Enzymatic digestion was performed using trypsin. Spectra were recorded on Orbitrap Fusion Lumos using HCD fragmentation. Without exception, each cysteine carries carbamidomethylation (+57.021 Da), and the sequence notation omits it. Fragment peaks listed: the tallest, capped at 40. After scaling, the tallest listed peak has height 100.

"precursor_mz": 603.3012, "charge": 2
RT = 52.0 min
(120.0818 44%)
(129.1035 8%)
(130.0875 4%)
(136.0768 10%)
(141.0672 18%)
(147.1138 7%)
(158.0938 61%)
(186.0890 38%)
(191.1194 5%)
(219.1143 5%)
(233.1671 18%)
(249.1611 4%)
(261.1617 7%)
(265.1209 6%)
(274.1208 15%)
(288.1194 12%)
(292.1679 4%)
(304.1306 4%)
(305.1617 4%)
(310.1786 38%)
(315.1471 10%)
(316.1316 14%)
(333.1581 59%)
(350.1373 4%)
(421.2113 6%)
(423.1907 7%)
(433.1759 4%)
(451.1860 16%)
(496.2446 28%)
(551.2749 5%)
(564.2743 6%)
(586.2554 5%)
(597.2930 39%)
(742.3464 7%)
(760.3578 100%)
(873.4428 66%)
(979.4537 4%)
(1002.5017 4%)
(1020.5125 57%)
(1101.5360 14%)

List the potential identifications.
- NAFIYTGEYK [99%]

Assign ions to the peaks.
y6+ 760.36
y7+ 873.44
a2+ 158.09
b3+ 333.16
y8+ 1020.51
imm. F 120.08
y5+ 597.29
b2+ 186.09
y2+ 310.18
y4+ 496.24
FI-CO internal 233.17
YTGE internal 451.19
b3-NH3+ 316.13
TGE internal 288.12
imm. Y 136.08
b3-H2O+ 315.15
y1-H2O+ 129.10
y6-H2O+ 742.35
y1+ 147.11
FI internal 261.16
y3-H2O+ 421.21
YT internal 265.12
AF internal 219.11
AF-CO internal 191.12
y1-NH3+ 130.09
GEY internal 350.14
y2-H2O+ 292.17
a3+ 305.16
y8-H2O+ 1002.50

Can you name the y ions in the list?
y1, y2, y4, y5, y6, y7 and y8.

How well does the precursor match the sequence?
By calculation the m/z is 603.2955, which means an error of +9.5 ppm.